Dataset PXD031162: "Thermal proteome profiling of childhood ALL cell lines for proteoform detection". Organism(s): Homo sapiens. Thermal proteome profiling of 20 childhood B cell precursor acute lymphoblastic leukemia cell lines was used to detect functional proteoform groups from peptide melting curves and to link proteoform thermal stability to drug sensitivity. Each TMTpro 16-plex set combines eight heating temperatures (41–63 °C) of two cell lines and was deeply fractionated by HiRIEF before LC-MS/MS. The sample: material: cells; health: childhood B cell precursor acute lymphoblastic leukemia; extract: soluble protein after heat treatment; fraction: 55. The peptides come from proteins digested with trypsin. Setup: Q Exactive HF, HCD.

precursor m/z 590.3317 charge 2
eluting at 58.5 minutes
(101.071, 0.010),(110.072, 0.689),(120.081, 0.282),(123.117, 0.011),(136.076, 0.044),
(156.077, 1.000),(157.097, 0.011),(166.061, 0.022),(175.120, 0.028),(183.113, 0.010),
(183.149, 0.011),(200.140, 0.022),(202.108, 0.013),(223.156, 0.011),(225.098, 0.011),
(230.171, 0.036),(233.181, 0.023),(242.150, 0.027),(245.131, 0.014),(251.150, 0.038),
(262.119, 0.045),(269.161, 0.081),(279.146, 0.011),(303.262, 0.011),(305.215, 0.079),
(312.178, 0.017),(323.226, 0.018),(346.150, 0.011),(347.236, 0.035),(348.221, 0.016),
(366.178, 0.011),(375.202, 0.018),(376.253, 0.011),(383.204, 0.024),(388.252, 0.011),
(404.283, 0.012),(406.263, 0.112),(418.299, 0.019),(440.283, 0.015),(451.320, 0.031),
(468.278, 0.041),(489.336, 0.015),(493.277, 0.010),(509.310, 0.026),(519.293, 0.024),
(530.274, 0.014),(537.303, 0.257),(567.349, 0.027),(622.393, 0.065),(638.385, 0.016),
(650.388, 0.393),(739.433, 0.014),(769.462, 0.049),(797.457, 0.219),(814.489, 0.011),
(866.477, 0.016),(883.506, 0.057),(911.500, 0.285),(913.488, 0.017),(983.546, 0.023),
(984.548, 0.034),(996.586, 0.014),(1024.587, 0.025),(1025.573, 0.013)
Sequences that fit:
1) [TMTpro]-TMLFNIH (0.99)
Modifications: a TMTpro tag on the N-terminus
Chemical formula: C48[13C]7H87N11[15N]2O13S
Mass error: +3.9 ppm
Share of listed intensity explained: 84%
Cleavages seen: 6 of 6
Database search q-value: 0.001
Observed mass: 1178.649 Da
Cleavage: one end was not made by the enzyme
Matched peaks: [(156.077, "y1"), (110.072, "H immonium"), (650.388, "b3"), (911.500, "b5"), (120.081, "F immonium"), (537.303, "b2"), (797.457, "b4"), (406.263, "b1"), (269.161, "y2"), (305.215, "tag ion"), (622.393, "a3"), (883.506, "a5"), (769.462, "a4"), (262.119, "internal FN"), (251.150, "y2-H2O"), (509.310, "a2"), (1024.587, "b6"), (383.204, "y3"), (519.293, "b2-H2O"), (375.202, "internal LFN"), (996.586, "a6"), (530.274, "y4"), (245.131, "internal ML"), (366.178, "y3-NH3")]